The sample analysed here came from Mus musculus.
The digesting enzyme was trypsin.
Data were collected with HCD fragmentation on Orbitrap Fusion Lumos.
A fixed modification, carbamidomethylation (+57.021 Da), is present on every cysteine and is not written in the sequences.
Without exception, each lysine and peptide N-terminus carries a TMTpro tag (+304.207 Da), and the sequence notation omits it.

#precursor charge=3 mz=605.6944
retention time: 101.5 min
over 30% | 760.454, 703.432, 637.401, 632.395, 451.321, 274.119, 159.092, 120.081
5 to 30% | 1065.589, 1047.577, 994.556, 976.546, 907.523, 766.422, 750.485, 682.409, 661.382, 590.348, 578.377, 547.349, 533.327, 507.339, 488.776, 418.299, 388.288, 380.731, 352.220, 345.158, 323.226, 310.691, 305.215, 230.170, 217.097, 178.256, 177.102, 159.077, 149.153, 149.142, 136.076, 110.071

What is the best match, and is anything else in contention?
IDVAGFSALWK
ID confidence: 0.99

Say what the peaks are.
y1	451.32
y2	637.40
y3	750.49
b1	418.30
b2	533.33
b3	632.40
b4	703.43
b5	760.45
b6	907.52
b7	994.56
b8	1065.59
y2-NH3++	310.69
b7-H2O	976.55
b8-H2O	1047.58
int. SA	159.08
immonium F	120.08
immonium W	159.09
tag ion	305.22

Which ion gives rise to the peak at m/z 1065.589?
What appears at m/z 1065.589 is b8, namely the first 8 residues (IDVAGFSA), charge 1+.

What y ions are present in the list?
y1, y2 and y3.

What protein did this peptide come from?
Peflin (Pef1, Q8BFY6), residues 162 to 172.

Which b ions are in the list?
b1, b2, b3, b4, b5, b6, b7 and b8.